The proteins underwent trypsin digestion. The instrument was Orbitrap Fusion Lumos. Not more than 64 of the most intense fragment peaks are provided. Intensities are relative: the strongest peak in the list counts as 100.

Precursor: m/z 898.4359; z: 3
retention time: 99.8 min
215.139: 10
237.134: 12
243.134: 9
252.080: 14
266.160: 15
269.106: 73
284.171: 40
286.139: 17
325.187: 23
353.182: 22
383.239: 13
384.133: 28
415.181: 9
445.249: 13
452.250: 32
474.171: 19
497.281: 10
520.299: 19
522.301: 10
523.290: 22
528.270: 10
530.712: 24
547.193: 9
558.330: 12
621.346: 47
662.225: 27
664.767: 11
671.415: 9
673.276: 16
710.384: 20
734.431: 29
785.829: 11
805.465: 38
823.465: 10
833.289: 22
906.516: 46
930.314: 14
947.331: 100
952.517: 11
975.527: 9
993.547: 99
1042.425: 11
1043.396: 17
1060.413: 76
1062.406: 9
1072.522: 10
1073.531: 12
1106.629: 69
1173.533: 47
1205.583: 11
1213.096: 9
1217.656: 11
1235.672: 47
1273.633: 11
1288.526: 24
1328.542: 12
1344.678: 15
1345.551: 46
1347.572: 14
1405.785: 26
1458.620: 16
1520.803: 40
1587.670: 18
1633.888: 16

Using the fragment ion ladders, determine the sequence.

From precursor m/z 898.4359 and charge 3+, the neutral mass comes to 2692.286 Da.

y ladder from the C-terminus, baseline water + proton = 19.018:
y2 284.171: +265.153 = a mass that would fit H + K
y3 383.239: +99.068 = V
y4 520.299: +137.060 = H
y5 621.346: +101.047 = T
y6 734.431: +113.085 = L/I
y7 805.465: +71.034 = A
y8 906.516: +101.051 = T
y9 993.547: +87.031 = S
y10 1106.629: +113.082 = L/I
y11 1235.672: +129.043 = E
y13 1405.785: +170.113 = a mass that would fit A + V, or G + L/I
y14 1520.803: +115.018 = D
y15 1633.888: +113.085 = L/I
Remainder from the last y ion to MH+: 1059.41 = an unread stretch

b ladder, read from the N-terminal end, beginning with a proton (1.007):
b2 269.106: +268.099 = a mass that would fit H + M
b3 384.133: +115.027 = D
b4 547.193: +163.060 = Y
b5 662.225: +115.032 = D
b7 833.289: +171.064 = a mass that would fit G + N
b8 947.331: +114.042 = N
b9 1060.413: +113.082 = L/I
b11 1288.526: +228.113 = a mass that would fit D + L/I, or E + V, or M + P
b12 1345.551: +57.025 = G
b13 1458.620: +113.069 = L/I
b14 1587.670: +129.050 = E

Reading, N- to C-terminus: [gap 268.099]DYD[gap 171.064]NLLDGLELSTALTHV[gap 265.153] (unresolved stretches are given as masses). L stands for leucine or isoleucine, which have the same mass.

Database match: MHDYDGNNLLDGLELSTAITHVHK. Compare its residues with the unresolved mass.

- MH: calculated 268.099, observed 268.099
- GN: calculated 171.064, observed 171.064
- HK: calculated 265.154, observed 265.153
The whole peptide comes to 2692.292 Da, against 2692.286 measured.

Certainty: secure, 99%
Ions assigned: y2+ = 284.171; y3+ = 383.239; y4+ = 520.299; y5+ = 621.346; y6+ = 734.431; y7+ = 805.465; y8+ = 906.516; y9+ = 993.547; y9++ = 497.281; y10+ = 1106.629; y11+ = 1235.672; y13+ = 1405.785; y14+ = 1520.803; y15+ = 1633.888; y22++ = 1213.096; b2+ = 269.106; b3+ = 384.133; b4+ = 547.193; b5+ = 662.225; b7+ = 833.289; b8+ = 947.331; b8++ = 474.171; b9+ = 1060.413; b9++ = 530.712; b11+ = 1288.526; b12+ = 1345.551; b12++ = 673.276; b13+ = 1458.620; b14+ = 1587.670; y2-H2O+ = 266.160; y8-NH3++ = 445.249; y9-H2O+ = 975.527; y11-H2O+ = 1217.656; b9-NH3+ = 1043.396; b12-NH3++ = 664.767; b14-NH3++ = 785.829; internal-IT = 215.139; internal-HV = 237.134; internal-LE = 243.134; internal-LDG = 286.139; internal-DGLE = 415.181